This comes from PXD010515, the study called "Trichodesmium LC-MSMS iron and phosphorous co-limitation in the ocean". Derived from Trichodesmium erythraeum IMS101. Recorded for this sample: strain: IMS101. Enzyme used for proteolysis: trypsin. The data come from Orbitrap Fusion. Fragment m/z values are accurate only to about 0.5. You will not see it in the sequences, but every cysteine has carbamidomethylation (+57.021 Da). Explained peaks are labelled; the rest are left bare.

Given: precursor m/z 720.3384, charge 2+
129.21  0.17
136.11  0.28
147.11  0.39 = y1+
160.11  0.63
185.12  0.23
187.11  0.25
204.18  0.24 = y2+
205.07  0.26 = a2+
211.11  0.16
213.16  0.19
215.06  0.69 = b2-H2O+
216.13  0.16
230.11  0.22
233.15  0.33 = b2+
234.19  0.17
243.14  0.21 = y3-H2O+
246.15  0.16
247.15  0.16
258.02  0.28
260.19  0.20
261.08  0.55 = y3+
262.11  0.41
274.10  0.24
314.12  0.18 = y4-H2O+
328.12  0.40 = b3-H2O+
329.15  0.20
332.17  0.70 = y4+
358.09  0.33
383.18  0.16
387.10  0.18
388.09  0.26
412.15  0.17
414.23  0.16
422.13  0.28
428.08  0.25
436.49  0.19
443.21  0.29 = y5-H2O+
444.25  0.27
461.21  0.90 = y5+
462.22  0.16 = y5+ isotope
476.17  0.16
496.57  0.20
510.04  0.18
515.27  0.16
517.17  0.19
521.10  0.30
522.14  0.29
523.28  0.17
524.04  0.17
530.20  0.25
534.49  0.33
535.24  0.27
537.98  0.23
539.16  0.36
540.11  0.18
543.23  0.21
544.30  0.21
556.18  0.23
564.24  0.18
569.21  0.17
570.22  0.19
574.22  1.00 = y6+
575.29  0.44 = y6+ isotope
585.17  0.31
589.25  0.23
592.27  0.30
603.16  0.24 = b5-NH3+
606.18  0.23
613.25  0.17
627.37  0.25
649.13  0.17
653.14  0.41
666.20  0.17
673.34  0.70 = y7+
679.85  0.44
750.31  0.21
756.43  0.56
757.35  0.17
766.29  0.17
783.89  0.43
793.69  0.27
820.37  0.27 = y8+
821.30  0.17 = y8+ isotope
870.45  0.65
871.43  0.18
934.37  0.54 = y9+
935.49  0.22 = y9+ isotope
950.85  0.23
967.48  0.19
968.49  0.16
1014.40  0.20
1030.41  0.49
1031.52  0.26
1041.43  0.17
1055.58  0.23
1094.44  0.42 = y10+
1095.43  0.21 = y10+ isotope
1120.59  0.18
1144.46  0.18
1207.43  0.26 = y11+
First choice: MTLCNM[Oxidation]VIEAGGK (99%)
From protein: Homoaconitate hydratase family protein (Tery_2728, Q111B2) | Location: 224-236 | Neutral mass: 1438.662 Da | Residues whose order the peaks leave open: M1-T2